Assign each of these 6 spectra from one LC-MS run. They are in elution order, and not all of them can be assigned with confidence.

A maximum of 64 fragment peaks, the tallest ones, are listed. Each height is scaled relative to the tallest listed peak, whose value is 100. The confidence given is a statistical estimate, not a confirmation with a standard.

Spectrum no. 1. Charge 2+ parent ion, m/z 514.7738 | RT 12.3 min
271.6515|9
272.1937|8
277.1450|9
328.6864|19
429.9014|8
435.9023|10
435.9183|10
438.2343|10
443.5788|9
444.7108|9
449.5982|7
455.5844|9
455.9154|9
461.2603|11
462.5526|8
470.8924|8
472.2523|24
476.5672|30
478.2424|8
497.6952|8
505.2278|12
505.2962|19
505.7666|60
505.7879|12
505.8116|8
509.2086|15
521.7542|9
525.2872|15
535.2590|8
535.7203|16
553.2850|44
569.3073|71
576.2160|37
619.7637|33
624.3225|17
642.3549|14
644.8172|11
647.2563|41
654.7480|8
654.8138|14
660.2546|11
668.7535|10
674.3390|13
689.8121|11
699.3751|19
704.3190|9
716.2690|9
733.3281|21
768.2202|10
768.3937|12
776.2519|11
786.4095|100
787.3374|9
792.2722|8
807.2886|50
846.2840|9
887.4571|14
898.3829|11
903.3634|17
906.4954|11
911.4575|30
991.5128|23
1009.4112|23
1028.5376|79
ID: EISGHTSGIK
Confidence: 90%
Modifications: none
Precursor mass error: +3.1 ppm
Neutral mass: 1027.533 Da
Annotated peaks:
- y5, 505.2962
- y6, 642.3549
- y7, 699.3751
- y8, 786.4095
- y8-H2O, 768.3937
- p-H2O²⁺, 505.7666
- p, 1028.5376

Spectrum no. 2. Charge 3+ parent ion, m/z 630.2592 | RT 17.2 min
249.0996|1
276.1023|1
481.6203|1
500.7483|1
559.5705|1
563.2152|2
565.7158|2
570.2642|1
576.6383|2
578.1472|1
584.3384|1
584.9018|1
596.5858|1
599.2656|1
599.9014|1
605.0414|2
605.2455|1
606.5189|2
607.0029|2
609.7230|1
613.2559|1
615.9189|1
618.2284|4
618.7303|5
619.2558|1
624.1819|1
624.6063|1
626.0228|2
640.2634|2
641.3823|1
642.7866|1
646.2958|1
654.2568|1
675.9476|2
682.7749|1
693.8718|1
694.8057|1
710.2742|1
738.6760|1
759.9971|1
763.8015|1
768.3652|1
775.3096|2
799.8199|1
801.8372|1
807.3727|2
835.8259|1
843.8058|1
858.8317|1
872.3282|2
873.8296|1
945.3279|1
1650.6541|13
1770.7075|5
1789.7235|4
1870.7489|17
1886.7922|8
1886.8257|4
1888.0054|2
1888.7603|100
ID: THTGEKPY[+79.9663]EC[+57.0215]LEC[+57.0215]GK
Confidence: 50%
Close rivals: THTGEKPY[+79.9663]EC[+57.0215]IEC[+57.0215]GK (10%)
The I/L forms fit the peaks equally well.
Neutral mass: 1887.756 Da
Annotated peaks under the best match:
- y9²⁺, 618.2284
- y12²⁺, 775.3096
- y13, 1650.6541
- y9-NH3²⁺, 609.7230
- y14-NH3, 1770.7075
- p, 1888.7603
- y9²⁺+i, 618.7303

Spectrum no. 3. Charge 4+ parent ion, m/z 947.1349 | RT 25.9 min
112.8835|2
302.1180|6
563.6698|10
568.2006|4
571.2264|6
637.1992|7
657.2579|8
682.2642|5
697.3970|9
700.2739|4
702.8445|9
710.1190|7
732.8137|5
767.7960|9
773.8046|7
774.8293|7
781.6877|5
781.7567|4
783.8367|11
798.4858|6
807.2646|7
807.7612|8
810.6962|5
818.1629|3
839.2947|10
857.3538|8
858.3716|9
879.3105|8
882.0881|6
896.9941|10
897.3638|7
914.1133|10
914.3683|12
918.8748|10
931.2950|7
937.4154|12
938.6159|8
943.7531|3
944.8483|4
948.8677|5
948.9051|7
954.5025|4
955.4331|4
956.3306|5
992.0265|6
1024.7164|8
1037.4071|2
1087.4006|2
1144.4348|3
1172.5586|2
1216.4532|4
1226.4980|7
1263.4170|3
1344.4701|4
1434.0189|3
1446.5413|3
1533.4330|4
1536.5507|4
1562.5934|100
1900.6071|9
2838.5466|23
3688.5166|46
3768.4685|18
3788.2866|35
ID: none found
Neutral mass: 3784.510 Da

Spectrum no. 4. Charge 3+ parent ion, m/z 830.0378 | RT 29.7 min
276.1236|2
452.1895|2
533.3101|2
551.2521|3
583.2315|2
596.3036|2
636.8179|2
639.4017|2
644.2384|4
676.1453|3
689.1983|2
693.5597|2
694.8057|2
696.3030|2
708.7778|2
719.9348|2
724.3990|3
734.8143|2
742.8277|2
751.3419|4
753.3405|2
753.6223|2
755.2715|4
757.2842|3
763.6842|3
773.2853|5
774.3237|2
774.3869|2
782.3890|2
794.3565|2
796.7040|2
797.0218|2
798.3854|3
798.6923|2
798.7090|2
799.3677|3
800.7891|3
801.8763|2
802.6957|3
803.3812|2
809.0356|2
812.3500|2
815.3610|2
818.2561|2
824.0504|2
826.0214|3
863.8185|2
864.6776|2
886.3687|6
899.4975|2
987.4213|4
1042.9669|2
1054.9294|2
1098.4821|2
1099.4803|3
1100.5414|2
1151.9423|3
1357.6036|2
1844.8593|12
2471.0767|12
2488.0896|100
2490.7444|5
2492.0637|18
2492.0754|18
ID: M[+15.9949]QQENMKPQEQLTLEPY[+79.9663]ER
Confidence: 80%
Close rivals: MQQENM[+15.9949]KPQEQLTLEPY[+79.9663]ER (10%)
The fragments leave the site open.
Neutral mass: 2487.092 Da
Annotated peaks under the best match:
- y4, 644.2384
- y5, 773.2853
- y6, 886.3687
- y7, 987.4213
- y10, 1357.6036
- y16²⁺, 1042.9669
- b11²⁺, 694.8057
- b12²⁺, 751.3419
- b13²⁺, 801.8763
- b15, 1844.8593
- y5-H2O, 755.2715
- y11-NH3²⁺, 734.8143
- y17-NH3²⁺, 1098.4821
- b12-NH3²⁺, 742.8277
- p, 2488.0896

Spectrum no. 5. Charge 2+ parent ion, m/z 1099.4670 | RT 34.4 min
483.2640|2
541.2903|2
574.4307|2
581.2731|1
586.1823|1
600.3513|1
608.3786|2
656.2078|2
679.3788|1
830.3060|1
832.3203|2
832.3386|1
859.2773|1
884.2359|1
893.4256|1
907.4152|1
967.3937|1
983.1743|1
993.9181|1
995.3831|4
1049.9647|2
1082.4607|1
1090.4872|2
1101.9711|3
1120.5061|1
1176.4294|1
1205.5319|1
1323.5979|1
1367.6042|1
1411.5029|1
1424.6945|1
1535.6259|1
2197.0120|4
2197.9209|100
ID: FVINY[+79.9663]DYPNSSEDYVHR
Confidence: 50%
Close rivals: FVINYDY[+79.9663]PNSSEDYVHR (5%)
The fragments leave the site open.
Neutral mass: 2196.919 Da
Annotated peaks under the best match:
- b6, 832.3203
- b7, 995.3831
- y15-H2O²⁺, 967.3937
- p, 2197.9209

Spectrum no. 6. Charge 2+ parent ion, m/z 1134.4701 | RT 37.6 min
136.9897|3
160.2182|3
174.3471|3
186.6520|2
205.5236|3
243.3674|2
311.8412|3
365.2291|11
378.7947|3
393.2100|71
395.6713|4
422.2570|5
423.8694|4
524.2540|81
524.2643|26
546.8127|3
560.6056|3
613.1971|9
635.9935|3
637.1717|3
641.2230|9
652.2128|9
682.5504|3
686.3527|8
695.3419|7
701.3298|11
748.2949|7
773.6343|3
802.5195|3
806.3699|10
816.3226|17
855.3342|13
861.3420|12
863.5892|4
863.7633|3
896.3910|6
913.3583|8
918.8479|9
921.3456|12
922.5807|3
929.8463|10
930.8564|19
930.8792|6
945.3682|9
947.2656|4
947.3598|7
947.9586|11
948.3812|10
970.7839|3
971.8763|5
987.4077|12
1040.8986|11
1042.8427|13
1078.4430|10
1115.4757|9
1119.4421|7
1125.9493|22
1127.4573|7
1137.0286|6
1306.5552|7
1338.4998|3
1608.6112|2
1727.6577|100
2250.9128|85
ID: QPAIMPGQSY[+79.9663]GLEDGSC[+57.0215]SYK
Confidence: 55%
Close rivals: QPAIMPGQS[+79.9663]YGLEDGSC[+57.0215]SYK (35%)
The fragments leave the site open.
Neutral mass: 2266.926 Da
Annotated peaks under the best match:
- y7, 816.3226
- y8, 945.3682
- y10, 1115.4757
- y15, 1727.6577
- y16²⁺, 929.8463
- b7, 695.3419
- y15-H2O²⁺, 855.3342
- y16-NH3²⁺, 921.3456
- b4-NH3, 393.2100
- b5-NH3, 524.2540
- b12-NH3, 1306.5552
- p-NH3²⁺, 1125.9493

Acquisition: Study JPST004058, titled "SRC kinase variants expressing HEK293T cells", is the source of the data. The biological source of the sample is Homo sapiens. Proteolysis was carried out with trypsin.